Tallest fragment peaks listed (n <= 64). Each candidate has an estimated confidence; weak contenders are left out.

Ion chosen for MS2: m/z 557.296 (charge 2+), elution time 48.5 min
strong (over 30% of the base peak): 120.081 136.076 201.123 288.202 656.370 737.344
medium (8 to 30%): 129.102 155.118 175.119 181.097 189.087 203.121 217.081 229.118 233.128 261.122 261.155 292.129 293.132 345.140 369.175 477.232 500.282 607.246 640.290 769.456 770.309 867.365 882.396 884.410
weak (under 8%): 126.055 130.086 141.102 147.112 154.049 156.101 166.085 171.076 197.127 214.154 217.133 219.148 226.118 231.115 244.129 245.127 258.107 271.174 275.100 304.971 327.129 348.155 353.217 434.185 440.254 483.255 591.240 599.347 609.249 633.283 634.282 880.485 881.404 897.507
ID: SEQLGVPDLR [99%]
Modifications: none; Monoisotopic mass: 1112.5826 Da; Matched intensity: 32%; Bond coverage: 7 of 9; Taxon: Mus musculus; Stretches of unproven order: S1-E2, P7-D8
Peak annotations:
175.119  y1
189.087  a2
217.081  b2
271.174  y2-NH3
288.202  y2
327.129  b3-H2O
345.140  b3
369.175  internal GVPD
440.254  y8-H2O++
483.255  y4-NH3
500.282  y4
599.347  y5
656.370  y6
769.456  y7
880.485  y8-NH3
897.507  y8
Further peaks fit a co-eluting peptide: DIFPYSENK (2+, m/z 556.76): y1 147.112, b2 229.118, y2 261.155, y4 477.232, y5 640.290, y6 737.344, y7 884.410

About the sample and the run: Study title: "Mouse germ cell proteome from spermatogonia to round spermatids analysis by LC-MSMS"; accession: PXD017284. The sample originates from Mus musculus. Recorded for this sample: material: male germ cells; time: round spermatids; fraction: fraction 1. The digestion used trypsin. Which instrument and fragmentation? Q Exactive HF and HCD.